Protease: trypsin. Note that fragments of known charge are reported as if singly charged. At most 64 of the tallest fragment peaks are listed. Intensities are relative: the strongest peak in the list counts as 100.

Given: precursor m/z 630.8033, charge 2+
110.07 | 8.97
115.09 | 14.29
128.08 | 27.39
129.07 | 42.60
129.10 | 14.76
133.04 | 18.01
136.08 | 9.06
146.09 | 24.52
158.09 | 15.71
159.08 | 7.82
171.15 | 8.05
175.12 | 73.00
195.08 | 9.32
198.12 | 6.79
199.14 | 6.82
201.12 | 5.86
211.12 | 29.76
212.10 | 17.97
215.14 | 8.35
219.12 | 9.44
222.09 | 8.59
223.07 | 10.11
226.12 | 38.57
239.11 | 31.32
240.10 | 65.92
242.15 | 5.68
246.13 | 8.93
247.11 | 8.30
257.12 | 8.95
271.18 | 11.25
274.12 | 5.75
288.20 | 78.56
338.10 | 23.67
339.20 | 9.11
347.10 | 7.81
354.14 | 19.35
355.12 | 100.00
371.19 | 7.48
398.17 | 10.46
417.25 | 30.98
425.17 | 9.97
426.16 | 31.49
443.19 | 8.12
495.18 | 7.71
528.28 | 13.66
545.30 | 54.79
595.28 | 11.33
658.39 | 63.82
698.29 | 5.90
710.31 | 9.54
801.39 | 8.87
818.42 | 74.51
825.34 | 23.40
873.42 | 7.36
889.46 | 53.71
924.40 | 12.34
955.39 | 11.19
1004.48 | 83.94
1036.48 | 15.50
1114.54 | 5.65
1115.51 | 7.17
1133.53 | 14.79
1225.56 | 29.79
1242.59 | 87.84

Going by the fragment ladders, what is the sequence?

The precursor's neutral mass is 1259.592 Da, given m/z 630.8033 and charge 2+.

y ladder from the C-terminus, baseline water + proton = 19.018:
y1 175.12: +156.10 = R
y2 288.20: +113.08 = L/I
y3 417.25: +129.05 = E
y4 545.30: +128.05 = Q
y5 658.39: +113.09 = L/I
y6 818.42: +160.03 = C(+57.02)
y7 889.46: +71.04 = A
y8 1004.48: +115.02 = D
Subtracting the last y ion from MH+: 256.12 = maybe Q + Q

b fragments, read from the N-terminus, starting with one proton (1.007):
b2 257.12: +256.11 = maybe Q + Q
b? 443.19: +186.07 = possibly W, or A + D, or E + G (order not shown)

That gives {256.11}DAC(cam)LQELR; these steps do not settle the rest. L = Leu or Ile.

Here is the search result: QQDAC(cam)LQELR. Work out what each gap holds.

QQ accounts for the 256.11 gap (calc. 256.117).
The peptide's calculated mass is 1259.593 Da.

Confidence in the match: 99%
Fragment annotation: 175.12: y1+ | 288.20: y2+ | 417.25: y3+ | 545.30: y4+ | 658.39: y5+ | 818.42: y6+ | 889.46: y7+ | 1004.48: y8+ | 257.12: b2+ | 443.19: b4+ | 158.09: y1-NH3+ | 271.18: y2-NH3+ | 528.28: y4-NH3+ | 801.39: y6-NH3+ | 1114.54: y9-H2O+ | 1115.51: y9-NH3+ | 239.11: b2-H2O+ | 240.10: b2-NH3+ | 354.14: b3-H2O+ | 355.12: b3-NH3+ | 425.17: b4-H2O+ | 426.16: b4-NH3+ | 698.29: b6-H2O+ | 955.39: b8-H2O+ | 242.15: int(LQ) | 246.13: int(C(cam)L-CO) | 274.12: int(C(cam)L) | 347.10: int(DAC(cam)) | 371.19: int(LQE) | 133.04: imm. C(cam)